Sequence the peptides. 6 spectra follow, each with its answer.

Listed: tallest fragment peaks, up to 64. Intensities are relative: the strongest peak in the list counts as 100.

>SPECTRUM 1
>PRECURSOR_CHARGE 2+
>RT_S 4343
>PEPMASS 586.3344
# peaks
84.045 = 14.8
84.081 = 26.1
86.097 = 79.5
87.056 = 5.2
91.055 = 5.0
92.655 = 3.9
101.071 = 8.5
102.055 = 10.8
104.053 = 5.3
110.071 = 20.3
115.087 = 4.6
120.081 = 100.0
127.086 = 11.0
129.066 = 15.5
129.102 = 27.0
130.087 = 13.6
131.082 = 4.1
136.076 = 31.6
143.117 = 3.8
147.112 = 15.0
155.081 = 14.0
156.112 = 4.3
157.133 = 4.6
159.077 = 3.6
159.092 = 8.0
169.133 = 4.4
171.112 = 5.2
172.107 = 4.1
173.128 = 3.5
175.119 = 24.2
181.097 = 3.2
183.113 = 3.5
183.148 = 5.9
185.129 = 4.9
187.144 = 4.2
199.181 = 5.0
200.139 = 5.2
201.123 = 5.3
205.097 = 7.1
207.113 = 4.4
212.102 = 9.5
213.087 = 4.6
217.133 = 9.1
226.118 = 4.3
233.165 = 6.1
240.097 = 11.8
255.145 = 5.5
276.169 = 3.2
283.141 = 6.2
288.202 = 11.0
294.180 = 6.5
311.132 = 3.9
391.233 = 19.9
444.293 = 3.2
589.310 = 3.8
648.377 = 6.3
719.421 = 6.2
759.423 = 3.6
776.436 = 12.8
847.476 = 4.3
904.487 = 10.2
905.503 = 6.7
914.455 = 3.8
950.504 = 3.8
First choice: LGPGAGAGFGVLR
ID confidence: firm
Explained intensity: 42%; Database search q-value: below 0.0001; Source protein: PHD finger protein 23 (PHF23, Q9BUL5); Organism: Homo sapiens; Measured neutral mass: 1170.654 Da; Residues whose order the peaks leave open: L1-G2, G8-F9, G10-V11
Interpreted peaks:
86.097  immonium L/I
120.081  immonium F
143.117  a2
171.112  b2
175.119  y1
212.102  internal-GPG
226.118  internal-PGA
283.141  internal-GPGA
288.202  y2
444.293  y4
648.377  y6
719.421  y7
759.423  y8-NH3
776.436  y8
847.476  y9
904.487  y10

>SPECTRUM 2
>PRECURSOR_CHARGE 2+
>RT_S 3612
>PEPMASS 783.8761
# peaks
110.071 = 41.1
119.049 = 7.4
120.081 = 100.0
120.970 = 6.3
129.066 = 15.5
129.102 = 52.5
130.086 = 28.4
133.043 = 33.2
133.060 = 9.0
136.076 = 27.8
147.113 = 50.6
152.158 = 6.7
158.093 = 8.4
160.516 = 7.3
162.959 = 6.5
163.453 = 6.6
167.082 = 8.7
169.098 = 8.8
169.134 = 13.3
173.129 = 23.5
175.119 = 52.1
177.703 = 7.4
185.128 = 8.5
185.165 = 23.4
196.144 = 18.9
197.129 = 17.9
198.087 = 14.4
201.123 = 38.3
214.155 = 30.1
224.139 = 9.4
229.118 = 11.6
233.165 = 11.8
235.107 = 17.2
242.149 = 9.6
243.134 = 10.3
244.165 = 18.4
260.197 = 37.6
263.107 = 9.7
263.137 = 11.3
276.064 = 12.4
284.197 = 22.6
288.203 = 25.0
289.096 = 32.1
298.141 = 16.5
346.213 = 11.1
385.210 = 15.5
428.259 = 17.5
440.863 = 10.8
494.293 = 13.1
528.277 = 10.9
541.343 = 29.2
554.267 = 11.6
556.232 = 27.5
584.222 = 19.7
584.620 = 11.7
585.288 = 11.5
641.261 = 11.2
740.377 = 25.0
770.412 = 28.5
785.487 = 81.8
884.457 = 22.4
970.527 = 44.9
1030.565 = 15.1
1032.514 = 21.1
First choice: GAC[+57.0215]ASHVSTMASFLK
ID confidence: firm
Explained intensity: 35%; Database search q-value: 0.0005; Source protein: Drebrin-like protein (DBNL, Q9UJU6); Organism: Homo sapiens; Measured neutral mass: 1565.738 Da; Residues whose order the peaks leave open: G1-A2, A4-H6, S8-A11, S12-F13
Interpreted peaks:
110.071  immonium H
120.081  immonium F
129.066  b2
129.102  y1-H2O
130.086  y1-NH3
133.043  immonium C(cam)
147.113  y1
260.197  y2
289.096  b3
494.293  y4
556.232  a6
584.222  b6
884.457  y8

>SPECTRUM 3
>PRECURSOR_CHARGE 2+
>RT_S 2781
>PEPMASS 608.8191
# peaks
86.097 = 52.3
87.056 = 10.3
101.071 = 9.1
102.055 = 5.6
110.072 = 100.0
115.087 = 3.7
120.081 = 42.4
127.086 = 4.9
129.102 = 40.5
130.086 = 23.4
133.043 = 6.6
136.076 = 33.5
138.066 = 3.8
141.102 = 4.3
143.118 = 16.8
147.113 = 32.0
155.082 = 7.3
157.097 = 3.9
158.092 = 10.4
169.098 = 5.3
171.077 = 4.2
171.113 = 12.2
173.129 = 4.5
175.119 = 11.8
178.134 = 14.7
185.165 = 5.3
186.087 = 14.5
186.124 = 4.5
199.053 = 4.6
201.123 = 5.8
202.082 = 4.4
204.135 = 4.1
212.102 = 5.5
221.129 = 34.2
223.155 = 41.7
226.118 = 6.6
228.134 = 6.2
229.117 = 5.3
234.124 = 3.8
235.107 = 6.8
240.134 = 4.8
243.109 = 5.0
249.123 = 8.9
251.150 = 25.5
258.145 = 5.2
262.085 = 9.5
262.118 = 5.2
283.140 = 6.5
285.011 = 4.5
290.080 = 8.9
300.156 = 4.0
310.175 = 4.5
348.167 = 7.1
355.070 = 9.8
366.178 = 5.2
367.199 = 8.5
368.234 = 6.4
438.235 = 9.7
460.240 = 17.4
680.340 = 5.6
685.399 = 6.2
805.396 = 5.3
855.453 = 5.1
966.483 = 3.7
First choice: HLDLSNVAGYK
ID confidence: firm
Explained intensity: 57%; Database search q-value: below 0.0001; Source protein: Protein kinase C and casein kinase substrate in neurons protein 2 (PACSIN2, Q9UNF0); Organism: Homo sapiens; Measured neutral mass: 1215.624 Da; Residues whose order the peaks leave open: H1-L2, L4-N6
Interpreted peaks:
86.097  immonium L/I
87.056  immonium N
110.072  immonium H
129.102  y1-H2O
130.086  y1-NH3
136.076  immonium Y
143.118  internal-VA-CO
147.113  y1
171.113  internal-VA
173.129  internal-LS-CO
201.123  internal-LS
202.082  internal-SN
223.155  a2
228.134  internal-VAG
229.117  internal-LD
251.150  b2
310.175  y2
348.167  b3-H2O
366.178  b3
367.199  y3
438.235  y4
680.340  b6
966.483  y9

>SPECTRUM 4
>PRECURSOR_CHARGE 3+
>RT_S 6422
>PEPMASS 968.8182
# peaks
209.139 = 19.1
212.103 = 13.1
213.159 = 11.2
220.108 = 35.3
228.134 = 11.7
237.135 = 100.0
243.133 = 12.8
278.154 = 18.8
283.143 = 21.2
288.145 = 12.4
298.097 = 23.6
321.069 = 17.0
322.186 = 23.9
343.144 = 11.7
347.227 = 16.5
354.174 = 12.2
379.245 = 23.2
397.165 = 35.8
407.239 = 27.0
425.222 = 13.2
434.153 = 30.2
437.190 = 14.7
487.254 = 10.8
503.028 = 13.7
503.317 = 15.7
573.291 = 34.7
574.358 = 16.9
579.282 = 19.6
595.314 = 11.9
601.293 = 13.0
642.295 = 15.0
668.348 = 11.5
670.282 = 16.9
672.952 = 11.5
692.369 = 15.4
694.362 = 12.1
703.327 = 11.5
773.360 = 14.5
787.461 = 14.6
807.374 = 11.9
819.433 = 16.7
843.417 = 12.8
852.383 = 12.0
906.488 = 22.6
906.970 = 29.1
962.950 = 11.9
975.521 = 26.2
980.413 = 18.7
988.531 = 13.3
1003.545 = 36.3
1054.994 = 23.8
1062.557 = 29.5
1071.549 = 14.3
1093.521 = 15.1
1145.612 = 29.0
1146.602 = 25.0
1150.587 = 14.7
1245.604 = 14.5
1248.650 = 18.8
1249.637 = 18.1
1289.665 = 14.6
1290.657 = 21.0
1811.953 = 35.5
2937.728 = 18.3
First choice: VHC[+57.0215]C[+57.0215]LYFIPATGHSLRPLDIEFMK
ID confidence: good
Explained intensity: 26%; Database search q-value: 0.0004; Source protein: Septin-9 (SEPTIN9, Q9UHD8); Organism: Homo sapiens; Measured neutral mass: 2903.433 Da; Residues whose order the peaks leave open: V1-H2, C4-L5, Y6-F7, P9-E21, M23-K24
Interpreted peaks:
209.139  a2
237.135  b2
278.154  y2
397.165  b3
425.222  y3
434.153  internal-C[+57.0215]C[+57.0215]L
437.190  internal-C[+57.0215]LY
670.282  b5
906.488  y16^2
980.413  b7
1811.953  y16

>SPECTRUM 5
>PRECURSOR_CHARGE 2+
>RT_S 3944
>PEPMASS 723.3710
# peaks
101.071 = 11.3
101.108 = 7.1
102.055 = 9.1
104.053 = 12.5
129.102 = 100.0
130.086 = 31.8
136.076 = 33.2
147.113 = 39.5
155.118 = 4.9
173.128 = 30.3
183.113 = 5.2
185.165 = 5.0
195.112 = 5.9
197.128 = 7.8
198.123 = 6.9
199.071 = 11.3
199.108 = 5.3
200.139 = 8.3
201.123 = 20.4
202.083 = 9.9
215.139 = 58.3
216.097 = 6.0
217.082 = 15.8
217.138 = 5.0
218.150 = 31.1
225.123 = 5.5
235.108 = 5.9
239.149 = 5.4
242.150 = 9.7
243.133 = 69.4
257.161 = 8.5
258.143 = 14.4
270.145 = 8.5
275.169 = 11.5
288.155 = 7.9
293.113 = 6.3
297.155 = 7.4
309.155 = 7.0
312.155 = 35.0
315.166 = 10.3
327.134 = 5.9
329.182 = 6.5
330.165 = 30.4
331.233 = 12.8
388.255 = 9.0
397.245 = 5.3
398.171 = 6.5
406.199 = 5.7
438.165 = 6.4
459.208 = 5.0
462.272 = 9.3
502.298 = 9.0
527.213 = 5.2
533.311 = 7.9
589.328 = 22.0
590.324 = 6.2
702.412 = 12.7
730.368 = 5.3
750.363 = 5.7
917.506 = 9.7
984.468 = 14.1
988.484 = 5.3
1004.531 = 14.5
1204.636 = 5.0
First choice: KSEIEYYAMLAK
ID confidence: firm
Explained intensity: 42%; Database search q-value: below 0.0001; Source protein: Large ribosomal subunit protein eL30 (RPL30, P62888); Organism: Homo sapiens; Measured neutral mass: 1444.727 Da; Residues whose order the peaks leave open: K1-I4, E5-Y6
Interpreted peaks:
101.108  a1
102.055  immonium E
104.053  immonium M
129.102  y1-H2O
130.086  y1-NH3
136.076  immonium Y
147.113  y1
198.123  b2-H2O
199.108  b2-NH3
200.139  y2-H2O
201.123  y2-NH3
218.150  y2
331.233  y3
398.171  internal-YYA
406.199  internal-IEY
459.208  internal-SEIE
462.272  y4
527.213  internal-EYYA
533.311  y5
750.363  b6
984.468  b8
988.484  y8
Probable co-eluting peptide: IESLSSQLSNLQK (2+), giving b2 243.133, y2 275.169, b3 330.165, y3 388.255, y4 502.298, y5 589.328, y6 702.412, y8 917.506, y9 1004.531

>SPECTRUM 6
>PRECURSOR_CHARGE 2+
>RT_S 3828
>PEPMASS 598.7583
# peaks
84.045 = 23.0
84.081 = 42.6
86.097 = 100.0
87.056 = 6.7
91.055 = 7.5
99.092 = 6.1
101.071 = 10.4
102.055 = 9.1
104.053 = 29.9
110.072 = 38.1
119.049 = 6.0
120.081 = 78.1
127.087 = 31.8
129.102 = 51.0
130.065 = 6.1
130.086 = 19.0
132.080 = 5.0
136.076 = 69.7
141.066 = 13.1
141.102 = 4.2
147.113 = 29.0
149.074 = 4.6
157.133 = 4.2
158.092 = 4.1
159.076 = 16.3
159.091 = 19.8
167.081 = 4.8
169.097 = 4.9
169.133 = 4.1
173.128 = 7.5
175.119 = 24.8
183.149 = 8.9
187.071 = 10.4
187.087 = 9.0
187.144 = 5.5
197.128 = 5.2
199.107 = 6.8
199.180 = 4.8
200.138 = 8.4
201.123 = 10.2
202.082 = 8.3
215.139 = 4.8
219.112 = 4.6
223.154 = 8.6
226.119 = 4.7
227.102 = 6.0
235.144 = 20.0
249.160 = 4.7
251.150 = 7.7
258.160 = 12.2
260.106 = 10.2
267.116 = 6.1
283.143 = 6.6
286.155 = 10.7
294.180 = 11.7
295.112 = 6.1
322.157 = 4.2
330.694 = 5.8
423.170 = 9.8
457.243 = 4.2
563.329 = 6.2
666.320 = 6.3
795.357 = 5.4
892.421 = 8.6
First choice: GEMQYMYFK
ID confidence: firm
Explained intensity: 44%; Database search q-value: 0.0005; Source protein: Ubiquitin carboxyl-terminal hydrolase 47 (USP47, Q96K76); Organism: Homo sapiens; Measured neutral mass: 1195.502 Da; Residues whose order the peaks leave open: G1-E2, M3-M6
Interpreted peaks:
84.045  immonium E-H2O
84.081  immonium K-NH3
101.071  immonium Q
102.055  immonium E
104.053  immonium M
120.081  immonium F
129.102  y1-H2O
130.086  y1-NH3
136.076  immonium Y
147.113  y1
159.076  a2
187.071  b2
294.180  y2
423.170  internal-MQY
457.243  y3

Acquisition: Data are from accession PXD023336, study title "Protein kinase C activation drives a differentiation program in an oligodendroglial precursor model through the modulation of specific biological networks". The analysed material came from Homo sapiens. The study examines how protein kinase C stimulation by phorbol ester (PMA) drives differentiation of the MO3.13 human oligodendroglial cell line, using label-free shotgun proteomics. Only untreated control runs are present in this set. Protease used: trypsin. How were the spectra acquired? On Q Exactive, using HCD.